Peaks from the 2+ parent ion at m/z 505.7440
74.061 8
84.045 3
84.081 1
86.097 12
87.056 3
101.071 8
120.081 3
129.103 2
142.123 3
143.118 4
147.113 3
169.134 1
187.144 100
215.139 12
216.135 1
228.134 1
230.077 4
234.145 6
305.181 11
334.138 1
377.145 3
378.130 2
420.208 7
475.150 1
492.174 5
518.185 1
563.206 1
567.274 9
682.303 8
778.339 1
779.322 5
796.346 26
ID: TLNDFDASK, 99%
PTMs: none
Elemental formula: C43H67N11O17
Calculated mass: 1009.4716 Da
Explained intensity: 92%
Bond coverage: 7 of 8
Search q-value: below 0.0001
Precursor neutral mass: 1009.473 Da
Order taken from the database: T1-L2
What each peak is: y(1)+ at 147.113, y(2)+ at 234.145, y(3)+ at 305.181, y(4)+ at 420.208, y(5)+ at 567.274, y(6)+ at 682.303, y(7)+ at 796.346, b(2)+ at 215.139, y(1)-H2O+ at 129.103, y(2)-H2O+ at 216.135, y(7)-H2O+ at 778.339, y(7)-NH3+ at 779.322, a(1)+ at 74.061, a(2)+ at 187.144, int LN at 228.134, int ND at 230.077, int FDA at 334.138, int NDF at 377.145, int DFD at 378.130, int NDFD at 492.174, Imm-K-NH3 at 84.081, Imm-L/I at 86.097, Imm-N at 87.056, Imm-F at 120.081

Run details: This one is from Drosophila melanogaster. Sample conditions: material: flight muscle. Digestion of the proteins employed trypsin. Instrument: Q Exactive HF; fragmentation: HCD.